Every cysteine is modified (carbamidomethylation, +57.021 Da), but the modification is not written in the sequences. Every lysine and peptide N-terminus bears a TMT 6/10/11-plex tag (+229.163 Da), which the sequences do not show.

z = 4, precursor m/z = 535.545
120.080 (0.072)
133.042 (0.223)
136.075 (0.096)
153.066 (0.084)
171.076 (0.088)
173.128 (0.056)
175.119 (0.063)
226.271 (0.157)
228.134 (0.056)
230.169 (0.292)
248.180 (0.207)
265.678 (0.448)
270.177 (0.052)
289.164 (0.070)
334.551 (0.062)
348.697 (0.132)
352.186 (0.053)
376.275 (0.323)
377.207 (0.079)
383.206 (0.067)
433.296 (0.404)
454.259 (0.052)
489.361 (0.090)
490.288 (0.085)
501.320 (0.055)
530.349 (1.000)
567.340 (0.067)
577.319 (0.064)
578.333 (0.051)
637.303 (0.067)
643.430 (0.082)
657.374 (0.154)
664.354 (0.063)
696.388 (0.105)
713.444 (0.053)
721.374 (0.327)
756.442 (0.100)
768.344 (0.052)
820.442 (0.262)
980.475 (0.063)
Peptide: M[Oxidation]LSSGVCTSTVQLPGK (confidence 99%)
PTMs: oxidation on M1 | Share of listed intensity explained: 68% | Cleavages seen: 11 of 15 | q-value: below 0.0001 | Species: Homo sapiens
Peak identities:
530.349,y3
265.678,y3++
433.296,y2
721.374,b5
376.275,y1
230.169,intact tag
820.442,b6
133.042,C(cam) immonium
657.374,b5-CH4SO
756.442,b6-CH4SO
490.288,b2
643.430,y4
377.207,b1
577.319,b3
980.475,b7
664.354,b4
228.134,int. VQ

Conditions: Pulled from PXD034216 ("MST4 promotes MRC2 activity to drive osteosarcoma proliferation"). Taxonomy: Homo sapiens. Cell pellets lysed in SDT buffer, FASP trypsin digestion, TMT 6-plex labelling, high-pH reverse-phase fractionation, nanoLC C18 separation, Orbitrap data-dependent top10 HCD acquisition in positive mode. Sample details: strain: SaOS-2; material: osteosarcoma cells; tmt mix: MST4 overexpression and empty vector control, three replicates each. Enzyme: trypsin. MS2 spectra: HCD, acquired on Orbitrap Fusion.